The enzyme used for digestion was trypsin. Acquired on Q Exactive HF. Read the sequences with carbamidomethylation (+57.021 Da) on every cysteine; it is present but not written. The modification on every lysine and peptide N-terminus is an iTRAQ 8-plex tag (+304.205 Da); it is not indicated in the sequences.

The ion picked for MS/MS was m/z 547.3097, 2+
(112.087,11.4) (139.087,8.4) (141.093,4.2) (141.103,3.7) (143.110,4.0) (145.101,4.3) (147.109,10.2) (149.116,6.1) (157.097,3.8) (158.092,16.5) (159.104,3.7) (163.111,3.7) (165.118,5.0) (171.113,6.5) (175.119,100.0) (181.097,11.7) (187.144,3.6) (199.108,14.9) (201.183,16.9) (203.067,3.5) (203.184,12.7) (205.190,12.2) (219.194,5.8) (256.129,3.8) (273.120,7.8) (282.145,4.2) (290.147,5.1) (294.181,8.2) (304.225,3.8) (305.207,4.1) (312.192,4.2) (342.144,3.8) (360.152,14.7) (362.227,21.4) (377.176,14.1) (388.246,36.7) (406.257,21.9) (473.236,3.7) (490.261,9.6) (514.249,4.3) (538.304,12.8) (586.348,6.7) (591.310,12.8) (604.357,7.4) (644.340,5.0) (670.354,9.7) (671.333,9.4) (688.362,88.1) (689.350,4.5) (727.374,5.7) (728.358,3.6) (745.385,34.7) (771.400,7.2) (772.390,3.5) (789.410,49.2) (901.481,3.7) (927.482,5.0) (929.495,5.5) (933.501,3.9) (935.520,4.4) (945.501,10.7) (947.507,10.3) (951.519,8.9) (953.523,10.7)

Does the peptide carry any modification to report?
No reportable modification.

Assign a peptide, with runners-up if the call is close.
TPTISDR [very high, 99%]

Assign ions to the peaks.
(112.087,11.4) [imm R-NH3] (139.087,8.4) [unknown] (141.093,4.2) [unknown] (141.103,3.7) [unknown] (143.110,4.0) [unknown] (145.101,4.3) [unknown] (147.109,10.2) [unknown] (149.116,6.1) [unknown] (157.097,3.8) [unknown] (158.092,16.5) [y1-NH3] (159.104,3.7) [unknown] (163.111,3.7) [unknown] (165.118,5.0) [unknown] (171.113,6.5) [internal PT-CO] (175.119,100.0) [y1] (181.097,11.7) [internal PT-H2O] (187.144,3.6) [unknown] (199.108,14.9) [internal PT] (201.183,16.9) [unknown] (203.067,3.5) [internal SD] (203.184,12.7) [unknown] (205.190,12.2) [unknown] (219.194,5.8) [unknown] (256.129,3.8) [unknown] (273.120,7.8) [y2-NH3] (282.145,4.2) [unknown] (290.147,5.1) [y2] (294.181,8.2) [internal PTI-H2O] (304.225,3.8) [unknown] (305.207,4.1) [unknown] (312.192,4.2) [internal PTI] (342.144,3.8) [unknown] (360.152,14.7) [y3-NH3] (362.227,21.4) [unknown] (377.176,14.1) [y3] (388.246,36.7) [unknown] (406.257,21.9) [b1] (473.236,3.7) [y4-NH3] (490.261,9.6) [y4] (514.249,4.3) [internal PTISD] (538.304,12.8) [parent-H2O(2+)] (586.348,6.7) [b3-H2O] (591.310,12.8) [y5] (604.357,7.4) [b3] (644.340,5.0) [unknown] (670.354,9.7) [y6-H2O] (671.333,9.4) [y6-NH3] (688.362,88.1) [y6] (689.350,4.5) [unknown] (727.374,5.7) [unknown] (728.358,3.6) [unknown] (745.385,34.7) [unknown] (771.400,7.2) [unknown] (772.390,3.5) [unknown] (789.410,49.2) [unknown] (901.481,3.7) [b6-H2O] (927.482,5.0) [unknown] (929.495,5.5) [unknown] (933.501,3.9) [unknown] (935.520,4.4) [unknown] (945.501,10.7) [unknown] (947.507,10.3) [unknown] (951.519,8.9) [unknown] (953.523,10.7) [unknown]

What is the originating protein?
Steroid 17-alpha-hydroxylase/17,20 lyase (CYP17A1, Q9N0U7), residues 341 to 347 (other genes whose proteins hold it: 2).